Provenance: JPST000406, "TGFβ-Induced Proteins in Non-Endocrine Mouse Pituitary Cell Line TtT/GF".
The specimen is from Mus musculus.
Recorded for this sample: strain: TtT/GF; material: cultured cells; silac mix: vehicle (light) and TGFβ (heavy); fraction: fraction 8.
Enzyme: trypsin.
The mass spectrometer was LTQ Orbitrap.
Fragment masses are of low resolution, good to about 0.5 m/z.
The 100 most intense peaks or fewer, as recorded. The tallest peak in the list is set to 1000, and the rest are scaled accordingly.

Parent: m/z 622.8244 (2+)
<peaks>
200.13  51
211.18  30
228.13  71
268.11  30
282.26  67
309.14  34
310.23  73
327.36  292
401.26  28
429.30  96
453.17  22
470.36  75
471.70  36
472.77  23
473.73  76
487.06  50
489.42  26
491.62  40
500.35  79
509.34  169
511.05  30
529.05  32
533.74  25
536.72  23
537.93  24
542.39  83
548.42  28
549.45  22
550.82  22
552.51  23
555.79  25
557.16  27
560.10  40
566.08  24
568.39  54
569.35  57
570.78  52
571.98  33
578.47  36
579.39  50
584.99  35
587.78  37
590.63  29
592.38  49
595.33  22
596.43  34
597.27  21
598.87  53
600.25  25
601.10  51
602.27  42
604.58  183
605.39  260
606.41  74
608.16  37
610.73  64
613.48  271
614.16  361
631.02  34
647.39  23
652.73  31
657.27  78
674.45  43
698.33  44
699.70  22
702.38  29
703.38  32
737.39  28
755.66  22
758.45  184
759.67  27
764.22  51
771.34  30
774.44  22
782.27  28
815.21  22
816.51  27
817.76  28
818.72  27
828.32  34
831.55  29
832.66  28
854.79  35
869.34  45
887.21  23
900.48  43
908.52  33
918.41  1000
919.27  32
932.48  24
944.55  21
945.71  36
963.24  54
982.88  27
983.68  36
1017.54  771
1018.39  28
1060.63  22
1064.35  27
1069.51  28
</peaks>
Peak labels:
* 282.26 = y2
* 429.30 = y3
* 542.39 = y4
* 758.45 = y6
* 918.41 = y7
* 1017.54 = y8
* 509.34 = y8 2+
* 228.13 = b2
* 327.36 = b3
* 703.38 = b6
* 816.51 = b7
* 900.48 = y7-H2O
* 211.18 = b2-NH3
* 309.14 = b3-H2O
* 310.23 = b3-NH3
* 200.13 = a2
* 614.16 = p-H2O 2+
* 919.27 = y7 isotope
* 1018.39 = y8 isotope
Putative peptide: NLVC(cam)TDLFTR(+6) (almost certain)
PTMs: carbamidomethylation on C4 and a heavy SILAC label on R10
Theoretical neutral mass: 1243.6326 Da
Matched intensity: 50%
Backbone bonds with an ion: 6 of 9
Taxon: Mus musculus
Measured neutral mass: 1243.634 Da
Stretches of unproven order: N1-L2, T5-D6, T9-R10